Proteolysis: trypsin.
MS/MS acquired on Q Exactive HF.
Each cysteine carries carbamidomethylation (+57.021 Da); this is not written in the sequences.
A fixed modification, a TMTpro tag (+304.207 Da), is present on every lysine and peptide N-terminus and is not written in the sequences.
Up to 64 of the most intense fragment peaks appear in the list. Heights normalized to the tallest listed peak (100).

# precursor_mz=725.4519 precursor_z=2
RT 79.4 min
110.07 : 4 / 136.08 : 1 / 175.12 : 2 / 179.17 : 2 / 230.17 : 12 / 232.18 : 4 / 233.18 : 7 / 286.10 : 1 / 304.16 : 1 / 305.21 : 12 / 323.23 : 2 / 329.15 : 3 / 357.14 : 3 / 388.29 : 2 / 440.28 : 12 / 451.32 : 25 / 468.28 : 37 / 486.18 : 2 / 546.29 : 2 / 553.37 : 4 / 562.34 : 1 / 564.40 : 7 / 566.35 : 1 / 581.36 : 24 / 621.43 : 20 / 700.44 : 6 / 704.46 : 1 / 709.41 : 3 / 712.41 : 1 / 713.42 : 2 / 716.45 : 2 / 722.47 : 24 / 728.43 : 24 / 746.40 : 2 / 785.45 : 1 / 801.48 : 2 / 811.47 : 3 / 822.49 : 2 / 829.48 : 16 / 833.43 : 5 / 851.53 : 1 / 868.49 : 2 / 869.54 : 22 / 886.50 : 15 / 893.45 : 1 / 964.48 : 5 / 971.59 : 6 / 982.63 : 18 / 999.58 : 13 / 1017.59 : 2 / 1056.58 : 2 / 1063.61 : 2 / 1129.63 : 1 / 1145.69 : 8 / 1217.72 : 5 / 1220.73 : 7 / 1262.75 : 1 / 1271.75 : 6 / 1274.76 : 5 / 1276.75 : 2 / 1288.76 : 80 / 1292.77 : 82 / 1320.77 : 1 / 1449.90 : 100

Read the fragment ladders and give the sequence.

For precursor m/z 725.4519 and charge 2+: neutral mass 1448.889 Da.

y ions, from the C-terminus, starting at water plus a proton (19.018):
y1 451.32: +432.30 = K(+304.21)
y2 564.40: +113.08 = L/I
y3 621.43: +57.03 = G
y4 722.47: +101.04 = T
y5 869.54: +147.07 = F
y6 982.63: +113.09 = L/I
From the last y ion to the intact peptide (MH+): 467.27 = Y with the terminal +304.21

Series: b; read from: N-terminus; start: a proton (1.007):
b1 468.28: +467.27 = Y with the terminal +304.21
b2 581.36: +113.08 = L/I
b3 728.43: +147.07 = F
b4 829.48: +101.05 = T
b5 886.50: +57.02 = G
b6 999.58: +113.08 = L/I
Subtracting water and the last b ion from MH+: 432.31 = K(+304.21)

Calculated mass 1448.889 Da; matched peptide YLFTGLK. The mass differences alone cannot distinguish L from I.

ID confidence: 0.99
Identified fragments:
136.08,imm Y
305.21,cleaved tag
440.28,a1
451.32,y1
468.28,b1
553.37,a2
564.40,y2
581.36,b2
621.43,y3
700.44,a3
704.46,y4-H2O
716.45,prec-H2O++
722.47,y4
728.43,b3
801.48,a4
811.47,b4-H2O
829.48,b4
851.53,y5-H2O
868.49,b5-H2O
869.54,y5
886.50,b5
971.59,a6
982.63,y6
999.58,b6
1449.90,prec